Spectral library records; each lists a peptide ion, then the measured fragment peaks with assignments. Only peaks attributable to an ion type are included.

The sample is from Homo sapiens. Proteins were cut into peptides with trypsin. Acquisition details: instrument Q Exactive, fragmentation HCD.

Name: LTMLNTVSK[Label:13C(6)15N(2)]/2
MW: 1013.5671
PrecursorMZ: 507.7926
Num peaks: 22
104.053 460 imm M
137.116 370 y1-18
155.128 242 y1
187.145 970 a2
197.129 267 b2-18
198.088 100 internal NT-18
205.101 201 internal TM-28
215.140 564 b2
216.099 75 internal NT
224.149 78 y2-18
228.136 106 internal LN
233.096 91 internal TM
242.160 394 y2
328.170 202 b3-18
341.228 94 y3
442.277 208 y4
460.221 172 internal TMLN
556.318 460 y5
669.408 596 y6
800.443 999 y7
883.479 98 y8-18
901.493 568 y8
How sure: 99%

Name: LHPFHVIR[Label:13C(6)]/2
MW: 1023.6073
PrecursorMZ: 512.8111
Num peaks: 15
110.072 336 imm H
120.081 64 imm F
181.139 130 y1
223.156 224 a2
251.151 618 b2
339.211 29 y5^2+
382.189 51 internal HPF
387.740 68 y6^2+
393.289 29 y3
456.268 51 y7^2+
481.256 56 internal PFHV
530.349 29 y4
677.406 32 y5
757.440 54 y6-17
774.474 999 y6
How sure: 99%

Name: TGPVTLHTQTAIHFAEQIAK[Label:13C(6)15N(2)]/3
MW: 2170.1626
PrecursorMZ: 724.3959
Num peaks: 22
101.071 161 imm Q
110.072 999 imm H
120.081 409 imm F
137.117 349 y1-18
155.128 387 y1
159.077 208 b2
226.164 349 y2
256.130 166 b3
352.198 168 internal TLH
476.260 313 y8^2+
551.328 288 b6-18
667.384 306 y6
671.701 291 y18^3+
792.924 169 y14-18^2+
801.924 338 y14^2+
802.427 499 y14^2+ isotope
814.458 434 y7
858.465 156 y15^2+
908.989 236 y16^2+
909.486 356 y16^2+ isotope
951.499 245 y8
1107.560 176 b11
How sure: 99%

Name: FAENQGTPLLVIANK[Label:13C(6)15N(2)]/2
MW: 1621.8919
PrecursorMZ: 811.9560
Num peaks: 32
101.071 107 imm Q
102.056 103 imm E
120.081 735 imm F
137.117 323 y1-18
155.127 193 y1
185.166 573 internal LV-28
191.119 526 a2
201.087 123 internal AE
213.160 766 internal LV
216.099 123 internal EN-28
219.113 655 b2
226.083 146 internal EN-18
243.110 177 internal NQ
244.093 157 internal EN
269.170 313 y2
324.228 211 internal PLL
340.208 516 y3
348.156 203 b3
423.297 203 internal PLLV
453.294 741 y4
462.198 195 b4
536.381 150 internal PLLVI
552.362 381 y5
581.366 78 y11^2+
590.256 170 b5
665.439 197 y6
731.298 115 b7-17
875.586 999 y8
976.627 85 y9
1033.656 543 y10
1144.677 84 y11-17
1275.733 161 y12
How sure: 99%

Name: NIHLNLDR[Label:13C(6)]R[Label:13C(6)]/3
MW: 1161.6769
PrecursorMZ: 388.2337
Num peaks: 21
110.072 906 imm H
172.134 468 y2^2+
181.140 539 y1
200.140 754 a2
223.156 258 internal IH-28
228.135 111 b2
251.151 304 internal IH
312.525 464 y7^3+
325.249 62 y2-18
326.233 107 y2-17
343.212 122 y5^2+
343.261 299 y2
347.183 88 b3-18
365.195 82 b3
399.755 751 y6^2+
459.278 109 y7-18^2+
459.773 203 y7-17^2+
468.284 999 y7^2+
524.828 93 y8^2+
668.390 155 y5-17
781.473 68 y6-17
How sure: 99%